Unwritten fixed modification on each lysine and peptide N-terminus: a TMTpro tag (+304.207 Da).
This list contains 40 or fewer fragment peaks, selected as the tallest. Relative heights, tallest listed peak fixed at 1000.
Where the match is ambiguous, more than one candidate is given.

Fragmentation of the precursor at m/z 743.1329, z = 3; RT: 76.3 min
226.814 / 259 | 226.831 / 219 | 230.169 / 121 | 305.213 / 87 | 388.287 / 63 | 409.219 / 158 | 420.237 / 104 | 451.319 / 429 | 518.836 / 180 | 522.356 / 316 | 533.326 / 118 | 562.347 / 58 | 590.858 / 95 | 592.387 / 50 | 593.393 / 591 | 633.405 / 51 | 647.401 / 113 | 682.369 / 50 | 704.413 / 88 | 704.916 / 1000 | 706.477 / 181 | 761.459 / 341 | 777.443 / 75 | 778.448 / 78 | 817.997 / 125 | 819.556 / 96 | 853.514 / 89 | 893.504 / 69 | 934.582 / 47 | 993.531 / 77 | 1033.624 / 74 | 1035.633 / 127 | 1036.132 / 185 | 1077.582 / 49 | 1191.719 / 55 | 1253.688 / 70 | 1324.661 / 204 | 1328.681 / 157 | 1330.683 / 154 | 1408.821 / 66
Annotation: 305.213 [cleaved tag], 451.319 [y1], 518.836 [b4²⁺], 522.356 [y2], 562.347 [b5²⁺], 590.858 [b6²⁺], 593.393 [y3], 647.401 [b7²⁺], 704.916 [b8²⁺], 706.477 [y4], 761.459 [b9²⁺], 817.997 [b10²⁺], 819.556 [y5], 853.514 [b11²⁺], 934.582 [y6], 1191.719 [y9], 1408.821 [b8]
Candidate: KLADSGLN(+0.98)IIAAK (firm)
Chemical formula: C82[13C]21H178N18[15N]6O28
Theoretical neutral mass: 2226.3769 Da
Precursor error: -0.0 ppm
Matched intensity: 60%
Bond coverage: 9 of 12
Observed mass: 2226.377 Da
Stretches of unproven order: K1-D4

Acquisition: Proteolysis was carried out with trypsin. Instrument | Orbitrap Fusion Lumos.